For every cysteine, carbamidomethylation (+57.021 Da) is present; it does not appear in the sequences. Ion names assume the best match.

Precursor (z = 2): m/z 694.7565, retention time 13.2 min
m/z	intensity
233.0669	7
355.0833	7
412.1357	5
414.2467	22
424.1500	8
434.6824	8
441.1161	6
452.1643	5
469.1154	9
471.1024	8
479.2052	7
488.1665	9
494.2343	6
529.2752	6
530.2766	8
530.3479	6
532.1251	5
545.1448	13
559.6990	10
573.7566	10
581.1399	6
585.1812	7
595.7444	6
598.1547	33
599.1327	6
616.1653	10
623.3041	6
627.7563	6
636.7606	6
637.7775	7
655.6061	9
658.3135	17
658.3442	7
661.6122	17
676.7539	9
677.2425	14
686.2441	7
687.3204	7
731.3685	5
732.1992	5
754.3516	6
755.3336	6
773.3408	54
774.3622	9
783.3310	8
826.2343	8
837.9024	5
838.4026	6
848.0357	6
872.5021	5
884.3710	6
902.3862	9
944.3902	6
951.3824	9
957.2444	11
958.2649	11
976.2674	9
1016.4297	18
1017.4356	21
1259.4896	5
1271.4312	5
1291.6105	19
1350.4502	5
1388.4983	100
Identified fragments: 1388.50 prec+; 773.34 y7+; 598.15 b4-H2O+; 414.25 y4+; 1017.44 y9+ M+1; 1016.43 y9+; 658.31 y6+; 957.24 b7-H2O+; 616.17 b4+; 488.17 int. NEDE; 902.39 y8+; 469.12 b3-H2O+; 686.24 prec-NH3++; 755.33 y7-H2O+; 884.37 y8-H2O+; 529.28 y5+
Best candidate: EY(ph)NEDEDPAAR
Probability: 99%
Modified residues: phosphorylation on Y2
Molecular formula: C53H78N15O27P
Calculated monoisotopic mass: 1387.4929 Da
Explained intensity: 48%
Bonds covered: 6 of 10
Precursor neutral mass: 1387.498 Da

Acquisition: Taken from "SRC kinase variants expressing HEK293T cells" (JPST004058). Species: Homo sapiens. The peptides come from proteins digested with trypsin.